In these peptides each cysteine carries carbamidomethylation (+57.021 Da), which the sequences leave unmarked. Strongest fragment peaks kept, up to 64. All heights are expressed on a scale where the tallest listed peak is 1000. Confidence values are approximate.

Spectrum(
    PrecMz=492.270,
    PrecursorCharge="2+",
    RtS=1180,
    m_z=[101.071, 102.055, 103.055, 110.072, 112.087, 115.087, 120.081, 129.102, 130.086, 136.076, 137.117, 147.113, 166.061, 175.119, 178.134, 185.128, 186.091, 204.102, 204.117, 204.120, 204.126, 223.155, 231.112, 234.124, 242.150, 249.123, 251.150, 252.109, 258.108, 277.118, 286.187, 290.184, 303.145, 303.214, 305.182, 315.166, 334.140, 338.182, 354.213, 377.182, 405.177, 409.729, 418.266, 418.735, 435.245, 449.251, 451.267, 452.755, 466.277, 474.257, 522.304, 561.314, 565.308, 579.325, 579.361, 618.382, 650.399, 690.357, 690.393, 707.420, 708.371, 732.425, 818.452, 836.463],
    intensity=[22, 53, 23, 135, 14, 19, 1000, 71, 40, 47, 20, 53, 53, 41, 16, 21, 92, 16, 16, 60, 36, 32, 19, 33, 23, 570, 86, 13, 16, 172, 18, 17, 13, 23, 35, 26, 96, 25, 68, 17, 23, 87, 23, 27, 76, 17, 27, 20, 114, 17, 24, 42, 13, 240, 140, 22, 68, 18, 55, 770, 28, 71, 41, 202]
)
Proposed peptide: FEGAIYRK, 0.99
Formula: C46H70N12O12
Explained intensity: 73%
Order taken from the database: none
Annotation: 147.113 y(1), 303.214 y(2), 466.277 y(3), 579.361 y(4), 290.184 y(4) 2+, 650.399 y(5), 707.420 y(6), 354.213 y(6) 2+, 836.463 y(7), 418.735 y(7) 2+, 277.118 b(2), 334.140 b(3), 405.177 b(4), 129.102 y(1)-H2O, 130.086 y(1)-NH3, 286.187 y(2)-NH3, 449.251 y(3)-NH3, 690.393 y(6)-NH3, 818.452 y(7)-H2O, 409.729 y(7)-H2O 2+, 249.123 a(2), 377.182 a(4), 185.128 int. AI, 242.150 int. GAI, 258.108 int. EGA, 102.055 immonium E, 112.087 immonium R-NH3, 120.081 immonium F, 136.076 immonium Y

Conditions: Species: Homo sapiens. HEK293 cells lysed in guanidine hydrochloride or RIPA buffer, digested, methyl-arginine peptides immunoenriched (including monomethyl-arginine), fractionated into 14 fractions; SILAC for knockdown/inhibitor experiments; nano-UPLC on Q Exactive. Experimental condition: strain: HEK293; material: cells; method: SILAC labelling; fraction: 04. Proteins were proteolysed with trypsin. Fragmented by HCD.